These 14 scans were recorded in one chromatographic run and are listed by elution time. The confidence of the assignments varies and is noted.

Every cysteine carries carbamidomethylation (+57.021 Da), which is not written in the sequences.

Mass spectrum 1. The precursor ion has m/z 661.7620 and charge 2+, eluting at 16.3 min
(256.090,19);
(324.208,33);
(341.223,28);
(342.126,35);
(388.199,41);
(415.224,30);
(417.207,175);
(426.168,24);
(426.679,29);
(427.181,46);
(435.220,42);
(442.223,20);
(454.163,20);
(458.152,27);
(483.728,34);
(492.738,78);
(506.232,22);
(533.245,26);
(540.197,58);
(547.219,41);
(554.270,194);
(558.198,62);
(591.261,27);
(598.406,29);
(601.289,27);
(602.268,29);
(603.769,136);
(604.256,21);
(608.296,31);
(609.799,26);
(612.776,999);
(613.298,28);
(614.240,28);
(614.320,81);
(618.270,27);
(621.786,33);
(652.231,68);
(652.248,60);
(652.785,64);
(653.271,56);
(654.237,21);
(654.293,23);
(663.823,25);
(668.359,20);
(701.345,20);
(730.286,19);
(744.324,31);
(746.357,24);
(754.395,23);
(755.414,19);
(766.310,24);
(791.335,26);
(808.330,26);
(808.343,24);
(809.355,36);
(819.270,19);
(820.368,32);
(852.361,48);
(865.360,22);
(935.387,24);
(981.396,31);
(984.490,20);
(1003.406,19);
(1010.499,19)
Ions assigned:
652.248,y6
852.361,y8
426.679,y8 2+
981.396,y9
342.126,b3
558.198,b5
808.343,b7
865.360,b8
417.207,y5-H3PO4
554.270,y6-H3PO4
492.738,y10-H3PO4 2+
540.197,b5-H2O
653.271,b6-H2O
612.776,precursor-H3PO4 2+
What it could be:
- [Gln->pyro-Glu]-QETESLHGS[Phospho]SGK 0.50
- [Gln->pyro-Glu]-QETESLHGSS[Phospho]GK 0.50
The fragments leave the site open.
Precursor neutral mass: 1321.509 Da

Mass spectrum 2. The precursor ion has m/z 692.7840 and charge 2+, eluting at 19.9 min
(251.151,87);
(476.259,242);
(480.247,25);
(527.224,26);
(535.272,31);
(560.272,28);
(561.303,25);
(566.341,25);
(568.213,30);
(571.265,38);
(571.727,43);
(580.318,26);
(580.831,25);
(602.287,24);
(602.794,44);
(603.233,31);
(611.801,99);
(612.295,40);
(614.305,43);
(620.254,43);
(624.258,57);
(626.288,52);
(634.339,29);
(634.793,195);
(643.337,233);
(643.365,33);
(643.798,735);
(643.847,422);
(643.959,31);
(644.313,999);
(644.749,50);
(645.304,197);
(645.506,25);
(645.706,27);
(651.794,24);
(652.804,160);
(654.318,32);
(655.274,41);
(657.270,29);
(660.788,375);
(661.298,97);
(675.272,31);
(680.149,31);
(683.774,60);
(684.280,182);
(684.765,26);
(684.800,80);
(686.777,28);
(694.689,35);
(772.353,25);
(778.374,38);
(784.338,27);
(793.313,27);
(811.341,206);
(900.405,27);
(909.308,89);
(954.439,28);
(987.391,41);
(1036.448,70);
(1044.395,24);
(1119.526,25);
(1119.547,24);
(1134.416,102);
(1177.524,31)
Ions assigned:
476.259,y4
987.391,y8
1134.416,y9
624.258,y10 2+
251.151,b2
527.224,b4
655.274,b5
909.308,b7
1036.448,y9-H3PO4
811.341,b7-H3PO4
643.798,precursor-H3PO4 2+
660.788,precursor-CH4SO 2+
683.774,precursor-H2O 2+
684.280,precursor-NH3 2+
What it could be:
- HLM[Oxidation]EQSS[Phospho]PGFR 0.65
- HLM[Oxidation]EQS[Phospho]SPGFR 0.35
The fragments leave the site open.
Precursor neutral mass: 1383.553 Da

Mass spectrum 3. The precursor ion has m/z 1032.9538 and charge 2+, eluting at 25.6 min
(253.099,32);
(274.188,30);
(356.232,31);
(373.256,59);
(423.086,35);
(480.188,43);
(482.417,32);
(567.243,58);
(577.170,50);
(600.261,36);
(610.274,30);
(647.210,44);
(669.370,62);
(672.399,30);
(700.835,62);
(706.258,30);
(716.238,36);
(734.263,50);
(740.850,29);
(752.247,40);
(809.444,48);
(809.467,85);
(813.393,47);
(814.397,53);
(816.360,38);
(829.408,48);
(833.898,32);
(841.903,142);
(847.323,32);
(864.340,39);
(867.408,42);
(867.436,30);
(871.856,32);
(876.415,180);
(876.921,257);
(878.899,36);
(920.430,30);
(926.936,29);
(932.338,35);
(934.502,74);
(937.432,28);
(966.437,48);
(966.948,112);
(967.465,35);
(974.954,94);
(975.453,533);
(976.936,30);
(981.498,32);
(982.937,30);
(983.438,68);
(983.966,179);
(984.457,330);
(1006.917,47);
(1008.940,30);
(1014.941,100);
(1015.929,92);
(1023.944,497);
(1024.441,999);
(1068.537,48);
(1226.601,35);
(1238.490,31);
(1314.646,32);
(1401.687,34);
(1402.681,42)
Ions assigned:
274.188,y2
373.256,y3
672.399,y6
809.467,y7
981.498,y9
1068.537,y10
1226.601,y12
700.835,y14 2+
813.393,y17 2+
841.903,y18 2+
752.247,b8
356.232,y3-NH3
876.415,y19-H3PO4 2+
423.086,b4-NH3
577.170,b6-NH3
567.243,b7-H3PO4
647.210,b7-H2O
983.966,precursor-H3PO4 2+
1023.944,precursor-H2O 2+
1024.441,precursor-NH3 2+
876.921,y19-H3PO4 2+ isotope
What it could be:
- QSS[Phospho]GPGASSGTSGDHGELVVR 0.90
- QS[Phospho]SGPGASSGTSGDHGELVVR 0.05
The fragments leave the site open.
Precursor neutral mass: 2063.893 Da
Stretches of unproven order: Q1-S3, P5-A7, G10-T11, G13-D14, G16-L18, V20-R21

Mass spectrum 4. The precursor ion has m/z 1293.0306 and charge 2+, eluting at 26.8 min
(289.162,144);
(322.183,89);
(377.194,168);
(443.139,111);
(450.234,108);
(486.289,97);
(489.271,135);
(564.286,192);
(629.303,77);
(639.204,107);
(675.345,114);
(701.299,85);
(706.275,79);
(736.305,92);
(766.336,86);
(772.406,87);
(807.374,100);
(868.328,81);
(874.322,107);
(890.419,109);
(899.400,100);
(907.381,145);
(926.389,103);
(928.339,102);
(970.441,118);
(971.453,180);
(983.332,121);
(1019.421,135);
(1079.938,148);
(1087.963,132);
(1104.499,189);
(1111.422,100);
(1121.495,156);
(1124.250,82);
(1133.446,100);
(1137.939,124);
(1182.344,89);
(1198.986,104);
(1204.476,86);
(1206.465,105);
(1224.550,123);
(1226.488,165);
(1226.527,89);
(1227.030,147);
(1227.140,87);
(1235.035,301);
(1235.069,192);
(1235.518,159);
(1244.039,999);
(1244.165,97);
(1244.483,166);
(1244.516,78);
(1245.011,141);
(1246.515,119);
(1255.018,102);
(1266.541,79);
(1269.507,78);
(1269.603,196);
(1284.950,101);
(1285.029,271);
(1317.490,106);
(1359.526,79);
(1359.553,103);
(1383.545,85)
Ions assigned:
289.162,y2
489.271,y4
675.345,y6
890.419,y8
1121.495,y11
322.183,b3
450.234,b4
564.286,b5
766.336,b7
926.389,b8
1104.499,y11-NH3
1019.421,y19-H3PO4 2+
1244.039,precursor-H3PO4 2+
What it could be:
- HALQNSDCT[Phospho]ELDSGSQSGELSNR 0.65
- HALQNS[Phospho]DCTELDSGSQSGELSNR 0.15
- another sequence or form 0.20
The fragments leave the site open.
Precursor neutral mass: 2584.047 Da

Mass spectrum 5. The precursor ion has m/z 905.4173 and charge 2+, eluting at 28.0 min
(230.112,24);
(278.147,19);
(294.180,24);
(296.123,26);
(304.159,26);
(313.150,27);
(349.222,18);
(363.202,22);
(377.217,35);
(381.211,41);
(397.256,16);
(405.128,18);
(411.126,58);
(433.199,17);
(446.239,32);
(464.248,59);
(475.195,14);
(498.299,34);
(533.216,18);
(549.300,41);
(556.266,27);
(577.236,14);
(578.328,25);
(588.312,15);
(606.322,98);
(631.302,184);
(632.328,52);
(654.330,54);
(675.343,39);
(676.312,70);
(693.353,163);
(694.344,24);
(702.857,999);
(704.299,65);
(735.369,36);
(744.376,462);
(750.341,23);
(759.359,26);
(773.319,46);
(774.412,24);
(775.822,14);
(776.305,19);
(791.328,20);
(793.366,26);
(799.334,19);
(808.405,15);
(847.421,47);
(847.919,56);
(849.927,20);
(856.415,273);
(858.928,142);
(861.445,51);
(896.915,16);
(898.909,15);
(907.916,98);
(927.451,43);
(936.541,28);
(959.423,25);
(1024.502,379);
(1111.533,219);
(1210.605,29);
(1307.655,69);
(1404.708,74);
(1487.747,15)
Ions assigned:
397.256,y3
498.299,y4
936.541,y8
405.128,b4
533.216,b5
775.822,b14 2+
694.344,y12-H2O 2+
776.305,b8-H3PO4
856.415,precursor-H3PO4 2+
896.915,precursor-NH3 2+
What it could be:
- SDDSKSSS[Phospho]PELVTHLK 0.30
- SDDSKSS[Phospho]SPELVTHLK 0.25
- SDDSKS[Phospho]SSPELVTHLK 0.25
- S[Phospho]DDSKSSSPELVTHLK 0.10
The fragments leave the site open.
Precursor neutral mass: 1808.820 Da

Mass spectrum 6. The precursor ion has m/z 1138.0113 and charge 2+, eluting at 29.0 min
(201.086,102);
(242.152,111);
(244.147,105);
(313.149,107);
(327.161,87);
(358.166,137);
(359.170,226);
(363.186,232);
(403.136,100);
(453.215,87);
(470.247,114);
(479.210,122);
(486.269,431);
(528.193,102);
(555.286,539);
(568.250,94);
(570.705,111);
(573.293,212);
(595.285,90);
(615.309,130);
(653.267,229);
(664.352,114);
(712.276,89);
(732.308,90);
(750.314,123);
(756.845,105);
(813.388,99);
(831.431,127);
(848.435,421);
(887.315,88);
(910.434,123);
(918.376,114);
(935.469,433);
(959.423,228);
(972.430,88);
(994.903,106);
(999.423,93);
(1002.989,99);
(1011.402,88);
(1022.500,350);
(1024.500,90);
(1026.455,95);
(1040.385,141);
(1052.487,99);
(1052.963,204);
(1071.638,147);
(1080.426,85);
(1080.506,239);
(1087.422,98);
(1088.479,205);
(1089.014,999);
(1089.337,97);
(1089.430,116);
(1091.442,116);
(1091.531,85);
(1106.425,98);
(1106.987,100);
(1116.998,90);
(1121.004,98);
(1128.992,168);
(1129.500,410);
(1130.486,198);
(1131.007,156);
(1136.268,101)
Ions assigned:
363.186,y3
664.352,y6
848.435,y8
935.469,y9
1022.500,y10
959.423,y17 2+
358.166,b4
486.269,b5
653.267,b6
750.314,b7
910.434,y17-H3PO4 2+
1002.989,y19-H3PO4 2+
555.286,b6-H3PO4
732.308,b7-H2O
1089.014,precursor-H3PO4 2+
1128.992,precursor-H2O 2+
1129.500,precursor-NH3 2+
What it could be:
- TAANKS[Phospho]PCETISSPSSTLESK 0.80
- TAANKSPCET[Phospho]ISSPSSTLESK 0.20
The fragments leave the site open.
Precursor neutral mass: 2274.008 Da

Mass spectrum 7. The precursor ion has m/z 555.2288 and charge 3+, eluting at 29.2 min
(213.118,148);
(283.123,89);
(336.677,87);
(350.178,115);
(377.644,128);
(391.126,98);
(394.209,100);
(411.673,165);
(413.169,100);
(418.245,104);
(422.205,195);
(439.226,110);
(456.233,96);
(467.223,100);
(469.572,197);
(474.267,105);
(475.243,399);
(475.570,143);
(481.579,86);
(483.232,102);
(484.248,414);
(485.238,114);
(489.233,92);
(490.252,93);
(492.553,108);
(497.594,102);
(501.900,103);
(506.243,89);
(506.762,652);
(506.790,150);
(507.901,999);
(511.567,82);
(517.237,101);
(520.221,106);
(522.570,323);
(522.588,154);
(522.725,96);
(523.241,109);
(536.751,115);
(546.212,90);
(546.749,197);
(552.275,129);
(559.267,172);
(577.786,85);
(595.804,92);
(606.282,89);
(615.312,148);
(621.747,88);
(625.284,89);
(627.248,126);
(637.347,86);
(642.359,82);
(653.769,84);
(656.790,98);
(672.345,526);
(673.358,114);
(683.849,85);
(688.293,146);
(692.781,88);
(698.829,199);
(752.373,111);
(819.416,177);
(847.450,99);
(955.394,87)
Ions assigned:
422.205,y4
559.267,y5
672.345,y6
336.677,y6 2+
819.416,y7
606.282,y10 2+
621.747,b10 2+
522.570,precursor-H3PO4 3+
What it could be:
- TS[Phospho]PSKS[Phospho]PFLHSGMK 0.65
- T[Phospho]SPSKS[Phospho]PFLHSGMK 0.10
- TSPS[Phospho]KS[Phospho]PFLHSGMK 0.05
- another sequence or form 0.20
The fragments leave the site open.
Precursor neutral mass: 1662.665 Da

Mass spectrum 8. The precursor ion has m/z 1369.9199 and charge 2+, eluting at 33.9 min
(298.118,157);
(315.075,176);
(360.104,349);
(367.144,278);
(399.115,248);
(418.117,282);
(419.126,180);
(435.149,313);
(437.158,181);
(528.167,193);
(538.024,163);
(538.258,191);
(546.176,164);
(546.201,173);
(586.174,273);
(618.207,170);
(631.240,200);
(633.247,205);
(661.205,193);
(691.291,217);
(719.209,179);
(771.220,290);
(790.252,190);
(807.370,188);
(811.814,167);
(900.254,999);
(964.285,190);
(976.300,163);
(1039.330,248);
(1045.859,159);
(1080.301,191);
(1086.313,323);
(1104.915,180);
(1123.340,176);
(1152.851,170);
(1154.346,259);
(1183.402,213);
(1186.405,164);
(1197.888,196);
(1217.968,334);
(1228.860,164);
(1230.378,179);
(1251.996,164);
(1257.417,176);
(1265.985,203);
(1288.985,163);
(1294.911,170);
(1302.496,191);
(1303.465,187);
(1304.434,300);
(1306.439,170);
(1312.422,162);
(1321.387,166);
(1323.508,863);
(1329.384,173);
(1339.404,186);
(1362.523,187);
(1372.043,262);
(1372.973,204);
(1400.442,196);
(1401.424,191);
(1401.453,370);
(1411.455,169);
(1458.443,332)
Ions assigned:
435.149,y3
1339.404,y11
771.220,b6
900.254,b7
1086.313,b9
1329.384,b11
1400.442,b12
1152.851,b20 2+
546.176,y4-H2O
661.205,y5-H2O
1321.387,y11-H2O
1228.860,y21-H3PO4 2+
964.285,b17-H2O 2+
1039.330,b19-H3PO4 2+
360.104,internal-DED
What it could be:
- AIHS[Phospho]S[Phospho]DEGEDQAGDEDEDDEWDD 0.90
Precursor neutral mass: 2737.825 Da
Stretches of unproven order: A1-D6, G8-E9, D10-Q11, G13-E20, W21-D23

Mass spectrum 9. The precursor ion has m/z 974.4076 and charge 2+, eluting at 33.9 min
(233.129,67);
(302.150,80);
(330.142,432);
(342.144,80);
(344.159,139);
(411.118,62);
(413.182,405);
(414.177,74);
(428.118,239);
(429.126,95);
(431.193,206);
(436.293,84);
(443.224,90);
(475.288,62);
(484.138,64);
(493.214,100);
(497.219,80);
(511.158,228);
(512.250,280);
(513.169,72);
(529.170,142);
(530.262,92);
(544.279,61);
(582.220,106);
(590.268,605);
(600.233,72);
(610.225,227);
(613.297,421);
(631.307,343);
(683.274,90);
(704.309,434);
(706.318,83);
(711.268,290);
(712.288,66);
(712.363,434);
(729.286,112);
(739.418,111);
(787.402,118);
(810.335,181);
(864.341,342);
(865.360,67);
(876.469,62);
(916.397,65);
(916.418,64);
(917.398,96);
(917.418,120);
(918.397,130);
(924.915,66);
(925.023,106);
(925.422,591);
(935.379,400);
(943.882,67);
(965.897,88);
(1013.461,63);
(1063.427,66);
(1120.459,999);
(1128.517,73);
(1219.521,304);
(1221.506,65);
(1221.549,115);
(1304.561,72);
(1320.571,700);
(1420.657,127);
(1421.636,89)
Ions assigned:
493.214,y4
590.268,y5
704.309,y6
864.341,y7
935.379,y8
1063.427,y9
1120.459,y10
1219.521,y11
1320.571,y12
428.118,b3
529.170,b4
729.286,b6
330.142,b3-H3PO4
431.193,b4-H3PO4
511.158,b4-H2O
530.262,b5-H3PO4
610.225,b5-H2O
631.307,b6-H3PO4
711.268,b6-H2O
810.335,b7-H2O
787.402,b8-H3PO4
925.422,precursor-H3PO4 2+
965.897,precursor-NH3 2+
What it could be:
- S[Phospho]PYTVTVGQACNPSACR 0.99
Precursor neutral mass: 1946.801 Da
Stretches of unproven order: S1-Y3, S14-R17

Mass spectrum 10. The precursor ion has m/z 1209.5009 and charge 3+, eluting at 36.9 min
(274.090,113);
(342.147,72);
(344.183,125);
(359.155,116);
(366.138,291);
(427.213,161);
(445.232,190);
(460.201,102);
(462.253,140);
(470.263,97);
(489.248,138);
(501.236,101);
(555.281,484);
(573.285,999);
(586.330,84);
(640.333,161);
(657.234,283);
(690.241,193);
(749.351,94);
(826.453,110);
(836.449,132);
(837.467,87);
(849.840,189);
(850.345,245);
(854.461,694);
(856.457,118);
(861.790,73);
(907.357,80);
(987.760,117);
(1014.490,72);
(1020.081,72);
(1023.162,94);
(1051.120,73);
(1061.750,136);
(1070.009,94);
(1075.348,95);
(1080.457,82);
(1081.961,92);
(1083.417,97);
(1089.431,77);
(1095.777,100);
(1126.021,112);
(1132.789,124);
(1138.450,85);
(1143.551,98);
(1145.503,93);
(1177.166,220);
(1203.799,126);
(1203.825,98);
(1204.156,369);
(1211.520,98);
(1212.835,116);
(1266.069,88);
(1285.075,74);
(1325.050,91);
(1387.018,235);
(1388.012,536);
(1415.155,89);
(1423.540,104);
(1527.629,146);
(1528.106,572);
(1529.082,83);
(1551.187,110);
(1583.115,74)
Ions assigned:
489.248,y4
849.840,y15 2+
907.357,y16 2+
1387.018,y24 2+
1527.629,y27 2+
344.183,b3
445.232,b4
573.285,b5
854.461,b8
1583.115,y28-NH3 2+
427.213,b4-H2O
555.281,b5-H2O
836.449,b8-H2O
1325.050,b24-NH3 2+
1203.825,precursor-NH3 3+
359.155,internal-ETQ
850.345,y15 2+ isotope
1204.156,precursor-NH3 3+ isotope
What it could be:
- TLETQPLAPDCCPSDQDPAPAHPS[Phospho]PHAS[Phospho]PMNK 0.60
- another sequence or form 0.40
Precursor neutral mass: 3625.481 Da

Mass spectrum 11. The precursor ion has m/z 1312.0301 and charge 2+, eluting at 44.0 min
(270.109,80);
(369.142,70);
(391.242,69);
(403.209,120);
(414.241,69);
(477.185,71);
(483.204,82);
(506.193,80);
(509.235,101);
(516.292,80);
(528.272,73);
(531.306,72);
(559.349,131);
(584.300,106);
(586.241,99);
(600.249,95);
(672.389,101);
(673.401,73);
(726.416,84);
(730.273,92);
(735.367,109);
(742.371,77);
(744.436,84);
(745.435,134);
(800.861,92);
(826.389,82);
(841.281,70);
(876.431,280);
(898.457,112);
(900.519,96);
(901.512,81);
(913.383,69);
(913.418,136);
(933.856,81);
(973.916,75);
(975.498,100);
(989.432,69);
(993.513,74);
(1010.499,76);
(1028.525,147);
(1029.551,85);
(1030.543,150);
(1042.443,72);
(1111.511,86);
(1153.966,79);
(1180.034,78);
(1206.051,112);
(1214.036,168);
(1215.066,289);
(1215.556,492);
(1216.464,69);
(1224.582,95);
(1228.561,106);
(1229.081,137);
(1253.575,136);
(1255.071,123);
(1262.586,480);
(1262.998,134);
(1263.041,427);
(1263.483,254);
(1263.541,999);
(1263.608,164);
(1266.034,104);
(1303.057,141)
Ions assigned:
403.209,y3
516.292,y4
672.389,y5
1253.575,y10
586.241,b7
913.383,y15-H3PO4 2+
1216.464,b22-NH3 2+
1263.041,precursor-H3PO4 2+
1263.541,precursor-H3PO4 2+ isotope
What it could be:
- AGGAEAENCETIS[Phospho]EGS[Phospho]IDRIPMR 0.65
- AGGAEAENCET[Phospho]ISEGS[Phospho]IDRIPMR 0.15
- AGGAEAENCET[Phospho]IS[Phospho]EGSIDRIPMR 0.05
The fragments leave the site open.
Precursor neutral mass: 2622.046 Da

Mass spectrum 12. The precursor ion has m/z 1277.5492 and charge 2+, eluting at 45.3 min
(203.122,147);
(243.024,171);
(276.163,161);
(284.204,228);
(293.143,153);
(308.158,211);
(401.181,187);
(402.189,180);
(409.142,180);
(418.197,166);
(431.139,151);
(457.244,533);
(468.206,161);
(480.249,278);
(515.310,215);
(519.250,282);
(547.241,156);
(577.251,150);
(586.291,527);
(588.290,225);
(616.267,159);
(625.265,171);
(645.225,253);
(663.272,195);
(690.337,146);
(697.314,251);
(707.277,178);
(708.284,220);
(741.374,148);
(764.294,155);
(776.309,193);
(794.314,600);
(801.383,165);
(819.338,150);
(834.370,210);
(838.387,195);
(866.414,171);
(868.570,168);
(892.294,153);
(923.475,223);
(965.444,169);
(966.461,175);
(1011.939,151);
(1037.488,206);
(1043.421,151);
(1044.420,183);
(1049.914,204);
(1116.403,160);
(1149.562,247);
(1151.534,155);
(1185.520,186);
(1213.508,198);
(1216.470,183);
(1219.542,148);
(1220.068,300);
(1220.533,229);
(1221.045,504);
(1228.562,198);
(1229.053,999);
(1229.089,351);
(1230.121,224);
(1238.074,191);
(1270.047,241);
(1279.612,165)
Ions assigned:
457.244,y3
586.291,y4
965.444,y7
1149.562,y9
418.197,b4
892.294,b7
866.414,y15-H3PO4 2+
547.241,b5-H2O
707.277,b6-H2O
794.314,b7-H3PO4
1228.562,precursor-H3PO4 2+
What it could be:
- SSDKFCS[Phospho]PISSELAQNHEFYK 0.50
- S[Phospho]SDKFCSPISSELAQNHEFYK 0.30
- SS[Phospho]DKFCSPISSELAQNHEFYK 0.05
- another sequence or form 0.15
The fragments leave the site open.
Precursor neutral mass: 2553.084 Da

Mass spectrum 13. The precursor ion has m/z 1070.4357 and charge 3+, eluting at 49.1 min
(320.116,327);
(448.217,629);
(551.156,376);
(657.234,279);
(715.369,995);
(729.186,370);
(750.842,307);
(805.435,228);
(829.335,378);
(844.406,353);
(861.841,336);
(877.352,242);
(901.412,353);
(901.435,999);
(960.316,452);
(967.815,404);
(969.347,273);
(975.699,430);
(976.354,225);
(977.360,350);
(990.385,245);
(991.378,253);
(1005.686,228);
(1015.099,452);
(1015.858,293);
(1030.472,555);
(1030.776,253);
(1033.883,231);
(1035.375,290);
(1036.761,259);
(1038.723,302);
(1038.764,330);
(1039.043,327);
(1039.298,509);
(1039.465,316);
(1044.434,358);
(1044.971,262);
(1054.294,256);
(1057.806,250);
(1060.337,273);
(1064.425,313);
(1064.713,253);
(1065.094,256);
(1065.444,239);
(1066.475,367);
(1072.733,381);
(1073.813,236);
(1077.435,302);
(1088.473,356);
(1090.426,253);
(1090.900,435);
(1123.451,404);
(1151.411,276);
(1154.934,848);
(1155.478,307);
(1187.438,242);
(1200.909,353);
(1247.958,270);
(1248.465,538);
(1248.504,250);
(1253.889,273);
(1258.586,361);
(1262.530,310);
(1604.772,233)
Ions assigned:
448.217,y4
715.369,y7
844.406,y8
901.435,y9
1030.472,y10
1258.586,y12
976.354,b18 2+
1033.883,b19 2+
1090.426,b20 2+
1154.934,b21 2+
1247.958,b23 2+
1039.465,y20-NH3 2+
1248.465,b13-H3PO4
1064.425,precursor-H2O 3+
What it could be:
- S[Phospho]EHSYSESGASGSSFEELDLEGEGPLGESR 0.30
- SEHS[Phospho]YSESGASGSSFEELDLEGEGPLGESR 0.15
- SEHSYS[Phospho]ESGASGSSFEELDLEGEGPLGESR 0.15
- SEHSYSES[Phospho]GASGSSFEELDLEGEGPLGESR 0.10
- another sequence or form 0.30
The fragments leave the site open.
Precursor neutral mass: 3208.285 Da

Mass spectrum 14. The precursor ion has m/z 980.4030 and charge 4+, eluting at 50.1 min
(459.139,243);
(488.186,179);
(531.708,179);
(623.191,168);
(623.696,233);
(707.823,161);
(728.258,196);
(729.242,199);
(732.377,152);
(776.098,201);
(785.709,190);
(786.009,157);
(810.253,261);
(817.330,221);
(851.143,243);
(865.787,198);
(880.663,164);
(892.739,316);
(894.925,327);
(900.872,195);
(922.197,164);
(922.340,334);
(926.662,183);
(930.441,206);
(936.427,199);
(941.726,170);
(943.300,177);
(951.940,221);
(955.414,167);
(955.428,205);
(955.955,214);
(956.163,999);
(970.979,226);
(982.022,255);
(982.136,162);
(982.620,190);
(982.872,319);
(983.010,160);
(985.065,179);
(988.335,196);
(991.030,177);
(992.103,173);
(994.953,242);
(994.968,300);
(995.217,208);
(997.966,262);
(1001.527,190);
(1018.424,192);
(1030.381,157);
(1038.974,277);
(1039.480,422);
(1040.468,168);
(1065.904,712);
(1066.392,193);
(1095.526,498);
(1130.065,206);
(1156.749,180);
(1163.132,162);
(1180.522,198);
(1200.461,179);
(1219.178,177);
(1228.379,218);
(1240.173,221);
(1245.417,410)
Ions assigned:
894.925,y16 2+
930.441,y17 2+
994.968,y18 2+
1245.417,b10
729.242,b12 2+
865.787,b14 2+
922.340,b15 2+
1030.381,b17 2+
1065.904,b18 2+
What it could be:
- HETS[Phospho]DHEAEEPDCIISEAPTSPLGHLTSEYDTDR 0.40
- HET[Phospho]SDHEAEEPDCIISEAPTSPLGHLTSEYDTDR 0.20
- another sequence or form 0.40
The fragments leave the site open.
Precursor neutral mass: 3917.583 Da

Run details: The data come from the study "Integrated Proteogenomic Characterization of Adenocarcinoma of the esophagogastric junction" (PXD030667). Sample from Homo sapiens. Proteogenomic study of adenocarcinoma of the esophagogastric junction (AEG), profiling the proteome and phosphoproteome of tumor tissues and paired normal adjacent tissues from 103 untreated patients. Tumor versus normal differences and proteomic subtypes of tumors were examined. Proteolysis: trypsin. Instrument of acquisition: autoflex.